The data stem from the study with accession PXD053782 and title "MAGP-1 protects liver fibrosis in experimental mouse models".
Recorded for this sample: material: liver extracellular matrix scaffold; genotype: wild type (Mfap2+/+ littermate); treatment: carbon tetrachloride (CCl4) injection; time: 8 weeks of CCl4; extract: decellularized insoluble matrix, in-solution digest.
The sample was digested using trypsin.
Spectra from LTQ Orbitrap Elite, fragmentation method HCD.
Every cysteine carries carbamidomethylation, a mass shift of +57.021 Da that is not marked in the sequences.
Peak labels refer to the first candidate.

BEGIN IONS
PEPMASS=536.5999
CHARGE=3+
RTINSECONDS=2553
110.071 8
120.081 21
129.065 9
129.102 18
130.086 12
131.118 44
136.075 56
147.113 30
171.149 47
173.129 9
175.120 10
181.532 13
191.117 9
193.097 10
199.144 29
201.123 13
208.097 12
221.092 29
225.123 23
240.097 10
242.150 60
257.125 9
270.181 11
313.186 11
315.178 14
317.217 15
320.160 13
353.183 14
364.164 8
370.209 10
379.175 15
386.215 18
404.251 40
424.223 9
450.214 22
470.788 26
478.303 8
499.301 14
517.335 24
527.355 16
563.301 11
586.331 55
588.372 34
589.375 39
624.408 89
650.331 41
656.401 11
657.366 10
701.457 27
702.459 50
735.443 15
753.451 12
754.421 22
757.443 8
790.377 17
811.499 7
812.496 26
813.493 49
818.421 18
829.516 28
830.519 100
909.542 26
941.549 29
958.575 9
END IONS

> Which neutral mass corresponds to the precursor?
1606.778 Da [(m/z − 1.00728) × 3].

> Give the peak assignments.
- 175.120: y1 +R
- 379.175: y3 +GM(ox)
- 450.214: y4 +A
- 563.301: y5 +L
- 650.331: y6 +S
- 818.421: y8 +PA
- 199.144: b2 +VV
- 270.181: b3 +A
- 790.377: b8
- 315.178: y3-64
- 386.215: y4-64
- 499.301: y5-64
- 586.331: y6-64
- 657.366: y7-64
- 754.421: y8-64
- 171.149: a2
- 120.081: F immonium

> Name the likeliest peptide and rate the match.
1. VVAFSGDNPASLAGM(ox)R - confident
Likely also present: IQQLAISGLK/2 at m/z 535.83, with y1 147.113, b2 242.150, y3 317.217, b3 370.209, y4 404.251, y5 517.335, y6 588.372, y7 701.457, y8 829.516